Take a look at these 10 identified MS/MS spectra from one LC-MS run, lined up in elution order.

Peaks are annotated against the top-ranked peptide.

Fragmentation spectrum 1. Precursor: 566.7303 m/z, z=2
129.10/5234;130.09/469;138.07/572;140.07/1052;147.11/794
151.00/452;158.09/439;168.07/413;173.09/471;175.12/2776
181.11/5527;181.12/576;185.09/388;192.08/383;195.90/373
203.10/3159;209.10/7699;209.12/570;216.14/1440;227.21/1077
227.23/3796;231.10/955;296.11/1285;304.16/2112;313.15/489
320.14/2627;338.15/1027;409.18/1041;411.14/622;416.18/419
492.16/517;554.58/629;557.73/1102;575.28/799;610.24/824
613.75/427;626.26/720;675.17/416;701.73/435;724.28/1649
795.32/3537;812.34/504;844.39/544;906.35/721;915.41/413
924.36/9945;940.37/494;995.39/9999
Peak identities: y9 at 995.39, y8 at 924.36, b2 at 209.10, a2 at 181.11, y7 at 795.32, y1 at 175.12, b3-H2O at 320.14, y2 at 304.16, y6 at 724.28, precursor-H2O++ at 557.73, b4 at 409.18, b3 at 338.15, y5 at 575.28, y8-H2O at 906.35, y1-NH3 at 158.09, y3-NH3 at 416.18
First choice: HAEAC[+45.9877]AAEER 90%
Organism: Danio rerio

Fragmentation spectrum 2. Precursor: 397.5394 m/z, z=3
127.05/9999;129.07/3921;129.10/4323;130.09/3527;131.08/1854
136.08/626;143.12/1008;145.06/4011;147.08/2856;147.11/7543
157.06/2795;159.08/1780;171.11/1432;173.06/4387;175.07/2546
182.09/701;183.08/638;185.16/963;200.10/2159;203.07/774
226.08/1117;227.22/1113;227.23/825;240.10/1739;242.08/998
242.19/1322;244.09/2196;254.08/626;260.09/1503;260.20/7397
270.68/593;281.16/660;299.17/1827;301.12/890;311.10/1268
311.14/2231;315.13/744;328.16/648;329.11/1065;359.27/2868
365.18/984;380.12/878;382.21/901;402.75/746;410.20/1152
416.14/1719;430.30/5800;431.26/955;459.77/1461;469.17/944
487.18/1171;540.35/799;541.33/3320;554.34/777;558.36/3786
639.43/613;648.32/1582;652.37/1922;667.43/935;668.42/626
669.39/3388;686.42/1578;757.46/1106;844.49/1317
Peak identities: y1 at 147.11, y2 at 260.20, y4 at 430.30, b2 at 173.06, y1-H2O at 129.10, a2 at 145.06, y5 at 558.36, y1-NH3 at 130.09, y6-NH3 at 669.39, y5-NH3 at 541.33, y3 at 359.27, internal-SS-CO at 147.08, internal-SS-H2O at 157.06, internal-SS at 175.07, internal-AQ at 200.10, internal-SA-CO at 131.08, internal-QAV at 299.17, internal-SA at 159.08, b5-H2O at 416.14, y6 at 686.42, b3 at 260.09, internal-AV at 171.11, y2-H2O at 242.19, y8 at 844.49, b6-H2O at 487.18, y7 at 757.46, b4-H2O at 329.11, internal-AV-CO at 143.12, b3-H2O at 242.08, internal-DS at 203.07, internal-AQQ at 328.16
First choice: GDSSSAQQAVLK 99%
Molecular formula: C48H83N15O20
Matched intensity: 64%
Organism: Danio rerio

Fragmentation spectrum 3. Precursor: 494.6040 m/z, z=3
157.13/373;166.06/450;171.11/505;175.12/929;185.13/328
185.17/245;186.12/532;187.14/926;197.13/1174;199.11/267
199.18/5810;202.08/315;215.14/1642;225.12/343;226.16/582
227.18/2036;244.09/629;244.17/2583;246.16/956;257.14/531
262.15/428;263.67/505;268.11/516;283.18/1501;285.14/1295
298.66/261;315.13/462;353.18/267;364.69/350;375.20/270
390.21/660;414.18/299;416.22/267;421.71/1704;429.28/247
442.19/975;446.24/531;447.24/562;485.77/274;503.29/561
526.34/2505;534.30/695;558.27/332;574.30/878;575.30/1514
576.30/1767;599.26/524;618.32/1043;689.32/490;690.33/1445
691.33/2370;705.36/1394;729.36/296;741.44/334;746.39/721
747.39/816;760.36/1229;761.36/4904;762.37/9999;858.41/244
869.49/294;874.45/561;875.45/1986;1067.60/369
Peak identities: y2 at 244.17, y5 at 526.34, b2 at 215.14, b2-H2O at 197.13, a2 at 187.14, y2-H2O at 226.16, y5++ at 263.67, b4 at 416.22, y4 at 429.28
First choice: ITSNPTQDVPGKPK 90%
Molecular formula: C64H108N18O22
Matched intensity: 15%
Organism: Danio rerio
Probably mixed in: LLADQAEAR (2+), giving y1 at 175.12, b2 at 227.18, y2 at 246.16, y3 at 375.20, y4 at 446.24, y5 at 574.30, y6 at 689.32, y7 at 760.36

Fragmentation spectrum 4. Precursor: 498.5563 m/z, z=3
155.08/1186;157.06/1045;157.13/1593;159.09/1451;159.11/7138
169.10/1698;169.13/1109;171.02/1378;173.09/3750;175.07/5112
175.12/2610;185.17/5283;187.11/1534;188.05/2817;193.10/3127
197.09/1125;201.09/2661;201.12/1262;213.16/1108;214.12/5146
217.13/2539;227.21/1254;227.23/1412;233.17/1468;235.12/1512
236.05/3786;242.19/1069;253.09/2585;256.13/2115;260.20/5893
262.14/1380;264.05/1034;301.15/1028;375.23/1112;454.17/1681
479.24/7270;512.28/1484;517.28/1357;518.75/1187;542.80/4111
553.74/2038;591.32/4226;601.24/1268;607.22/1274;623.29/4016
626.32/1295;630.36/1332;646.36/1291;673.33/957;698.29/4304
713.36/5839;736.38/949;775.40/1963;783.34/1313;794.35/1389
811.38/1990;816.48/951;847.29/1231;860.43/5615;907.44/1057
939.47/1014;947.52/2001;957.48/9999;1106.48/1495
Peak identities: y8 at 957.48, y8++ at 479.24, y2 at 260.20, y6 at 713.36, y7 at 860.43, b2 at 175.07, internal-PFSNHD at 698.29, b3-H2O at 256.13, y9++ at 553.74, internal-SNHD at 454.17, y9 at 1106.48, y4 at 512.28, y5 at 626.32, y3 at 375.23, y2-H2O at 242.19, b2-H2O at 157.06, internal-SVN at 301.15, y8-H2O at 939.47
First choice: SSVNC[+45.9877]PFSNHDLK 90%
Organism: Danio rerio

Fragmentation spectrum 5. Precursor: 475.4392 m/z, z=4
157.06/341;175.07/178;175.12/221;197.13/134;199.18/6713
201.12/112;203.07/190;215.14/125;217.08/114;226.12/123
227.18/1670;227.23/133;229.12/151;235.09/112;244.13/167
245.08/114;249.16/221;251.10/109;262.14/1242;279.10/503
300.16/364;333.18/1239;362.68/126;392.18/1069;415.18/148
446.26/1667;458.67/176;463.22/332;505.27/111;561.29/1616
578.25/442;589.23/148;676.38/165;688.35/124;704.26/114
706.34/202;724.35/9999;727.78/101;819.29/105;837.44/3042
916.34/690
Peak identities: y8 at 916.34, y1 at 175.12, b2 at 203.07, a2 at 175.07, y8++ at 458.67, y5 at 589.23, y6 at 704.26, y7 at 819.29, y12++ at 727.78
First choice: SDELNC[+45.9877]FKPDDGC[+45.9877]AHR 90%
Organism: Danio rerio
Probably mixed in: LLYDLADK (2+), giving b2 at 227.18, y2 at 262.14, y3 at 333.18, y4 at 446.26, b4 at 505.27, y5 at 561.29, y6 at 724.35, y7 at 837.44

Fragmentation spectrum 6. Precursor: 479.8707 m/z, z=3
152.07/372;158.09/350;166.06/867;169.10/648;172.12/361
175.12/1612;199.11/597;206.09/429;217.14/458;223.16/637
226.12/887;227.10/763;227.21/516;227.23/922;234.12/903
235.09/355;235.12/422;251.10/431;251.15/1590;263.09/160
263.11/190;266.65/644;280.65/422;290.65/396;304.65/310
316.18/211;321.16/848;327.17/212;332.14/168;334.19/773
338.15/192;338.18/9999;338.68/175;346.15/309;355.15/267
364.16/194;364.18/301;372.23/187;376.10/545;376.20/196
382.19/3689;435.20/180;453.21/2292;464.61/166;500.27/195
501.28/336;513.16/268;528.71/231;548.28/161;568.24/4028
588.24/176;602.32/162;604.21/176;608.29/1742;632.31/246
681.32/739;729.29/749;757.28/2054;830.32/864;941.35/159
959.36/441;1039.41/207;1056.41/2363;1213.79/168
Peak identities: y2 at 338.18, y4 at 568.24, b3 at 382.19, y8 at 1056.41, y3 at 453.21, b6 at 757.28, b5 at 608.29, y1 at 175.12, internal-LH at 251.15, y6 at 830.32, y2-NH3 at 321.16, internal-PE at 227.10, a6 at 729.29, y5 at 681.32, internal-LH-CO at 223.16, internal-PE-CO at 199.11, internal-PEC[+45.9877] at 376.10, a2 at 217.14, y7 at 959.36, internal-HP at 235.12, internal-C[+45.9877]L-CO at 235.09, y1-NH3 at 158.09, b5++ at 304.65, b3-H2O at 364.18, internal-HPEC[+45.9877] at 513.16, y8++ at 528.71, y3-H2O at 435.20, y9-H2O++ at 588.24, internal-PEC[+45.9877]LD at 604.21, internal-C[+45.9877]L at 263.09, y7-H2O at 941.35
First choice: MLHPEC[+45.9877]LDDYR 90%
Organism: Danio rerio

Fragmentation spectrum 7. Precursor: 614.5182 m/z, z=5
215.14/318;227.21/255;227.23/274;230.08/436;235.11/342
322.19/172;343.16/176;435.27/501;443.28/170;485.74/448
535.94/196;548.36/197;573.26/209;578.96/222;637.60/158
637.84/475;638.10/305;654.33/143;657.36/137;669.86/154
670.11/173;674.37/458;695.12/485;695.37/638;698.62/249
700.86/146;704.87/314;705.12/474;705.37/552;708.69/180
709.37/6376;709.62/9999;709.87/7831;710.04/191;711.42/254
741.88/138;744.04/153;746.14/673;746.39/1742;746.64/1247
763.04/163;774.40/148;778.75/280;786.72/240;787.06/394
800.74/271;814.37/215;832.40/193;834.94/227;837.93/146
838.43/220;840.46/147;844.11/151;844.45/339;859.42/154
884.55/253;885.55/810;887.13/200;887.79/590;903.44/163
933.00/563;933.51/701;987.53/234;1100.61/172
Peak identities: y18+++ at 746.39, y15++ isotope at 933.51, y15++ at 933.00, y3 at 435.27, y16+++ at 674.37, b21+++ isotope at 787.06, b2 at 235.11, y19+++ at 778.75, y5 at 711.42, b21+++ at 786.72, y7 at 987.53, y13++ at 834.94, y4 at 548.36, b8 at 832.40, y2 at 322.19, y8 at 1100.61, y6 at 840.46
First choice: SFGTEGRPTDRPVPARDEIFEYIIFR 90%
Molecular formula: C139H210N38O41
Matched intensity: 15%
Organism: Danio rerio

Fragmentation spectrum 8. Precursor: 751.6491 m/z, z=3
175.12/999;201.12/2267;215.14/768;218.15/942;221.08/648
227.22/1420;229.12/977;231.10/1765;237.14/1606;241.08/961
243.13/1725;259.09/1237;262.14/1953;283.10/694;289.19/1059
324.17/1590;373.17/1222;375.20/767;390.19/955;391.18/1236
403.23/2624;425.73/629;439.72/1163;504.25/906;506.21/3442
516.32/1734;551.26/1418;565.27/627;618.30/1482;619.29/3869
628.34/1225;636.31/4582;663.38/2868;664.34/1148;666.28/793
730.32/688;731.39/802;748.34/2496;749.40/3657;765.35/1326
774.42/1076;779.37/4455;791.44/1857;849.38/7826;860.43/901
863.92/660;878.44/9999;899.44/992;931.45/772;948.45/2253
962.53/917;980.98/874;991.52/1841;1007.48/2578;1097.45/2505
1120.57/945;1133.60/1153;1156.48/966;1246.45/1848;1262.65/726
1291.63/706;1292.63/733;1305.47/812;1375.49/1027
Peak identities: b9 at 878.44, y7 at 849.38, b7 at 636.31, y5 at 619.29, b8 at 749.40, y4 at 506.21, b10 at 1007.48, y9 at 1097.45, y6 at 748.34, internal-VT at 201.12, y8 at 948.45, y2 at 262.14, y10 at 1246.45, internal-TE at 231.10, internal-LE at 243.13, b2 at 237.14, b3 at 324.17, b7-H2O at 618.30, internal-EE at 259.09, y3 at 391.18, y3-H2O at 373.17, b9++ at 439.72, y11 at 1375.49, internal-ID at 229.12, b11 at 1156.48, internal-EE-H2O at 241.08, b10++ at 504.25, b9-H2O at 860.43, b12 at 1305.47, b8-H2O at 731.39, internal-LE-CO at 215.14, b8++ at 375.20, y6-H2O at 730.32, b6 at 565.27
First choice: VHSPSGALEEC[+45.9877]C[+45.9877]VTEIDEDK 90%
Organism: Danio rerio

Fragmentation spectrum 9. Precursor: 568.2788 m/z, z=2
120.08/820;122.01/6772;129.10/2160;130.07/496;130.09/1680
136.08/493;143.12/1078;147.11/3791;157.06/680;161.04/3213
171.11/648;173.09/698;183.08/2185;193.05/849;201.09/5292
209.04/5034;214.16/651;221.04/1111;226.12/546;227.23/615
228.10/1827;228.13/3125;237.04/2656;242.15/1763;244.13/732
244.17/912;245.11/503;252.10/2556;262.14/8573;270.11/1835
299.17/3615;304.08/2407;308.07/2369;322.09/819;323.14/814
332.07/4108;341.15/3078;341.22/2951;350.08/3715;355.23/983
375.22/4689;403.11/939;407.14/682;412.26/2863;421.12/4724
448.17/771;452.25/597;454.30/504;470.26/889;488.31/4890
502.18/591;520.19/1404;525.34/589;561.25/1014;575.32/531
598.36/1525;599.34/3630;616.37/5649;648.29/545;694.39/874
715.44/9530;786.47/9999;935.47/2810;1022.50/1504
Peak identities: y7 at 786.47, y6 at 715.44, y2 at 262.14, y5 at 616.37, b2 at 201.09, internal-SC[+45.9877]-CO at 209.04, y4 at 488.31, b4 at 421.12, y3 at 375.22, b3-H2O at 332.07, y1 at 147.11, b3 at 350.08, y5-NH3 at 599.34, internal-AVQ at 299.17, internal-VQ at 228.13, internal-VQL at 341.22, internal-AVQL at 412.26, y8 at 935.47, internal-SC[+45.9877] at 237.04, internal-SC[+45.9877]A at 308.07, b2-H2O at 183.08, y1-H2O at 129.10, internal-QL at 242.15, y1-NH3 at 130.09, y5-H2O at 598.36, y9 at 1022.50, b5 at 520.19, internal-C[+45.9877]A at 221.04, internal-AV-CO at 143.12, internal-QLI at 355.23, b4-H2O at 403.11, internal-QLID at 470.26, internal-C[+45.9877]A-CO at 193.05, a3 at 322.09, internal-C[+45.9877]AVQ at 448.17, y2-H2O at 244.13, a2 at 173.09, internal-SC[+45.9877]AV at 407.14, internal-QL-CO at 214.16, internal-AV at 171.11, b5-H2O at 502.18, internal-VQLI at 454.30, y2-NH3 at 245.11
First choice: [+42.0106]-ASC[+45.9877]AVQLIDK 90%
Organism: Danio rerio

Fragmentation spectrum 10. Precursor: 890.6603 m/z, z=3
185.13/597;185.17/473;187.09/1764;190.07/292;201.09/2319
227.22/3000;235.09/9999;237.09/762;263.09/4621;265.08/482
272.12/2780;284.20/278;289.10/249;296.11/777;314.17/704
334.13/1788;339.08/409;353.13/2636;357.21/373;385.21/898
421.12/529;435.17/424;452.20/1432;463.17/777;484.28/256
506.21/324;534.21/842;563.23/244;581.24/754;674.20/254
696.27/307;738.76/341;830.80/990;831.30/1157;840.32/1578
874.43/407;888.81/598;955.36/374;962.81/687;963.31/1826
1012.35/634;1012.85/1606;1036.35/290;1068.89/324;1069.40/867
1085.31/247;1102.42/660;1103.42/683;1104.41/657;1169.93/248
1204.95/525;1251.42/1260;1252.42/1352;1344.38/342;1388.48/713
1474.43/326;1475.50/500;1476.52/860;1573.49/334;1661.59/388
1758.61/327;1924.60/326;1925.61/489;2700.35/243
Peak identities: a2 at 235.09, b2 at 263.09, internal-AEA at 272.12, y3 at 353.13, internal-AE at 201.09, b3 at 334.13, y8 at 840.32, y4 at 452.20, y11 isotope at 1252.42, y11 at 1251.42, y15++ isotope at 831.30, y15++ at 830.80, internal-IAEA at 385.21, y13 isotope at 1476.52, b5 at 534.21, y2 at 296.11, b4 at 463.17, y5 at 581.24, y12 at 1388.48, internal-IAE at 314.17, y17++ at 962.81, y10 isotope at 1103.42, y10 at 1102.42, y20++ at 1104.41, y18++ at 1012.35, internal-IA at 185.13, internal-VC[+45.9877]DG at 421.12, y13 at 1475.50, y17 isotope at 1925.61, y4-NH3 at 435.17, y9 at 955.36, y17 at 1924.60, y19++ at 1068.89, a5 at 506.21, y6 at 696.27, b19-H2O++ at 1036.35, internal-ALV at 284.20, y5-H2O at 563.23
First choice: C[+45.9877]IAEALVC[+45.9877]DGQSHC[+45.9877]FDGSDEVGC[+45.9877]K 90%
Organism: Danio rerio

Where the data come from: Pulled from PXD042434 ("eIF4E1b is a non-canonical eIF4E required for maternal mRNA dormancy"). This sample is of Danio rerio origin. enzyme=trypsin. Fragmentation was carried out by HCD.